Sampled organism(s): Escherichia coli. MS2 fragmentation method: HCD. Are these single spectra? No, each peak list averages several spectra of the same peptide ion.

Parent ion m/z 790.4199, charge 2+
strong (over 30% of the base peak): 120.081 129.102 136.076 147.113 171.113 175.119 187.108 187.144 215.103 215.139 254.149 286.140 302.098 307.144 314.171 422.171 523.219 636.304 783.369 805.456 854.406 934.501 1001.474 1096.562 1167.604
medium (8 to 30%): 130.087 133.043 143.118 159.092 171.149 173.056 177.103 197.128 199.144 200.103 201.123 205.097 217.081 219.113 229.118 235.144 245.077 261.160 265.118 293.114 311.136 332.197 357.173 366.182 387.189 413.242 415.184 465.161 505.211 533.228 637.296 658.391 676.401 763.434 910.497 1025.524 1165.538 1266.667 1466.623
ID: DVVVAADFSSTILSR (confidence 99%)
Backbone bonds with an ion: 9 of 14 | Protein match: Phosphoserine aminotransferase (serC, P23721) | Position in protein: 168-182 | Organism: Escherichia coli
Identified fragments:
m/z 120.081: immonium F
m/z 175.119: y1
m/z 187.108: a2
m/z 215.103: b2
m/z 314.171: b3
m/z 357.173: internal-VAAD
m/z 413.242: b4
m/z 658.391: y6-H2O
m/z 676.401: y6
m/z 763.434: y7
m/z 910.497: y8
m/z 1025.524: y9
m/z 1096.562: y10
m/z 1167.604: y11
m/z 1266.667: y12